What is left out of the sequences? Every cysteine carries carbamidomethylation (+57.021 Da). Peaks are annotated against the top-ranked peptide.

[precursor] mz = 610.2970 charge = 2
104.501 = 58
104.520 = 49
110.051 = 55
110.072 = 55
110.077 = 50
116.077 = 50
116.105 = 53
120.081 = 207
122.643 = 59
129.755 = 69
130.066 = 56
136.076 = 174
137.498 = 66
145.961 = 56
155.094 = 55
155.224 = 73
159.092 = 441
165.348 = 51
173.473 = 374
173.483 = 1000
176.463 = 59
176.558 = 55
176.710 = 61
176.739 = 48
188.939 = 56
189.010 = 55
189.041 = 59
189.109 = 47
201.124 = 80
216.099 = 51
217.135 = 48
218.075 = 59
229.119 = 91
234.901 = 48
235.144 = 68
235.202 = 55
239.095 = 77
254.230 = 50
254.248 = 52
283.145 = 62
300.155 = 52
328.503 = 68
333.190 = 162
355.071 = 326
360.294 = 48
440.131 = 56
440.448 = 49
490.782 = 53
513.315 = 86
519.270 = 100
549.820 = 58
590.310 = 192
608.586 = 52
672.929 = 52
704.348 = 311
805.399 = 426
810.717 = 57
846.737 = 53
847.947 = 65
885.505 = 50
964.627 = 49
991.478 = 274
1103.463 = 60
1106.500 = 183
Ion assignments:
333.190 → y3 +TGR
519.270 → y4 +W
590.310 → y5 +A
704.348 → y6 +N
805.399 → y7 +T
991.478 → y8 +W
1106.500 → y9 +D
229.119 → b2 +LD
201.124 → a2
159.092 → W immonium
Suggested sequence: LDWTNAWTGR, 99%
Modifications: none; Formula: C55H78N16O16; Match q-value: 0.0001; Observed mass: 1218.579 Da; Order taken from the database: T8-R10

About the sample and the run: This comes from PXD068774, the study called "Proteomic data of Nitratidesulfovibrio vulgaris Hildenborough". This one is from Nitratidesulfovibrio vulgaris str. Hildenborough. The study examines how the sulfonamide antibiotic sulfamethoxazole (SMX) affects the physiology and proteome of the sulfate-reducing bacterium Nitratidesulfovibrio vulgaris Hildenborough, which transforms SMX anaerobically. Triplicate cultures grown on hydrogen plus acetate with sulfate, with or without 100 µM SMX, and SMX cultures grown with lactate and sulfate were harvested in stationary phase for label-free shotgun proteomics. Recorded for this sample: strain: Hildenborough DSM 644; material: whole cell pellet; treatment: no sulfamethoxazole; dose: 0 µM; medium: hydrogen, acetate, sulfate; time: day 31, late stationary phase; extract: tryptic digest of crude extract. The protein sample was treated with trypsin for digestion. Mass spectrometer: Orbitrap Fusion. Fragmentation method: HCD.